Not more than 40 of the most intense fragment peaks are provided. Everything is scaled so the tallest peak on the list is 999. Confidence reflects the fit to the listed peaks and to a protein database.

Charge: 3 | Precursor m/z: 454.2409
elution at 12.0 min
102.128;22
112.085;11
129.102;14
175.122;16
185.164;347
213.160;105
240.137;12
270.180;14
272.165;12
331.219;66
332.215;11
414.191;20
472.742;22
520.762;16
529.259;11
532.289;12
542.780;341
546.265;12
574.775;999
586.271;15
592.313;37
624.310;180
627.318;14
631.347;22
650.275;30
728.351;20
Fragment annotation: y2 +RR at 331.22; y9^2 at 546.27; y10^2 +G at 574.78; y11^2 +V at 624.31; b2 +LV at 213.16; b3 +G at 270.18; y5-17 at 627.32; y10-64^2 at 542.78; y11-64^2 at 592.31; a2 at 185.16; immonium R-17 at 112.09
Top hit: LVGM[+15.9949]AQTTPDRR
Conf.: 99%
PTMs: oxidation on M4 | Elemental formula: C55H97N19O19S | Calculated mass: 1359.6929 Da | Precursor error: +5.9 ppm | Matched intensity: 89% | Bond coverage: 4 of 11 | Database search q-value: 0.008 | Measured neutral mass: 1359.701 Da | Stretches of unproven order: M4-D10

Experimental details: Taxon: Cannabis sativa. Sample details: material: hypocotyl; treatment: cadmium + silicon. Proteins were digested with trypsin. For these measurements the instrument was TripleTOF 6600 and fragmentation was done by CID.